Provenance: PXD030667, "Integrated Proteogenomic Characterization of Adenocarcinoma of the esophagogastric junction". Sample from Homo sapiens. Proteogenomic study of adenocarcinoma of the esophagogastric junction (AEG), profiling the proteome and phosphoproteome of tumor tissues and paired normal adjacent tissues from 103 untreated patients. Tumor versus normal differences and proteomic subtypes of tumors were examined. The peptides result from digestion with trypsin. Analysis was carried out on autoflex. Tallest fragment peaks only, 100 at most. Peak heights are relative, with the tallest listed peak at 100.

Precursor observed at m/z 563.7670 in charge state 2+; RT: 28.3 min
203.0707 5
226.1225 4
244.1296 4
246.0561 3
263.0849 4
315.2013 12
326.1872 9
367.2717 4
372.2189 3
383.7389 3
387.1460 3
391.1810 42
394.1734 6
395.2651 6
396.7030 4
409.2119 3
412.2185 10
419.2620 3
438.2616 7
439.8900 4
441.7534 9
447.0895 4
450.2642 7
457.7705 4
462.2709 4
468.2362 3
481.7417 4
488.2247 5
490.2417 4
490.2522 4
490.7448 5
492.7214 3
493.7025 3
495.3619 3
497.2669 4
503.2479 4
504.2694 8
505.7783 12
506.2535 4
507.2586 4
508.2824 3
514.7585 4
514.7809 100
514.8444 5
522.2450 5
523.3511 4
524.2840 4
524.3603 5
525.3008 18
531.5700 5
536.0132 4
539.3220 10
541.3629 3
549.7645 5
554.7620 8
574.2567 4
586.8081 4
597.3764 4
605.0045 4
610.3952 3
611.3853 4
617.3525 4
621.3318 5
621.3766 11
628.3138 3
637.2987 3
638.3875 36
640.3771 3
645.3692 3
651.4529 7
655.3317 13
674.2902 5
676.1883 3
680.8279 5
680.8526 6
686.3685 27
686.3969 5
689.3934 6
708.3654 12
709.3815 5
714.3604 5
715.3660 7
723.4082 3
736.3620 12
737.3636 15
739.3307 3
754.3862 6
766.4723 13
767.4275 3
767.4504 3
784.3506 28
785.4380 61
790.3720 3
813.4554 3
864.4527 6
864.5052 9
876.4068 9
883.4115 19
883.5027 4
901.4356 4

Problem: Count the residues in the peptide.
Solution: Peptide length = 9 residues.

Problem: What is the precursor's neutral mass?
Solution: Mass (neutral) 1125.519 Da, computed as (m/z − 1.00728) × 2.

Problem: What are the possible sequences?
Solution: DKVS(+79.97)LIKDE
ID confidence: 0.99
Competing matches: none

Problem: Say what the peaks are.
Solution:
* 226.12 = b2-H2O
* 244.13 = b2
* 263.08 = y2
* 315.20 = a3
* 383.74 = b7-H3PO4++
* 391.18 = y3
* 394.17 = int(S(+79.97)LI)
* 412.22 = b4-H3PO4
* 481.74 = b8-NH3++
* 490.24 = b8++
* 504.27 = y4
* 506.25 = y8++
* 514.78 = parent-H3PO4++
* 525.30 = b5-H3PO4
* 554.76 = parent-H2O++
* 617.35 = y5
* 638.39 = b6-H3PO4
* 686.37 = y6-H3PO4
* 708.37 = a6
* 736.36 = b6
* 766.47 = b7-H3PO4
* 784.35 = y6
* 785.44 = y7-H3PO4
* 864.45 = b7
* 883.41 = y7

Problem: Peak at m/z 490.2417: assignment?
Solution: The signal at m/z 490.2417 is annotated b8++: the first 8 residues (DKVSLIKD), charge 2+.

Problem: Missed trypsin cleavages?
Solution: The enzyme failed to cut after K2 and K7, giving a count of 2.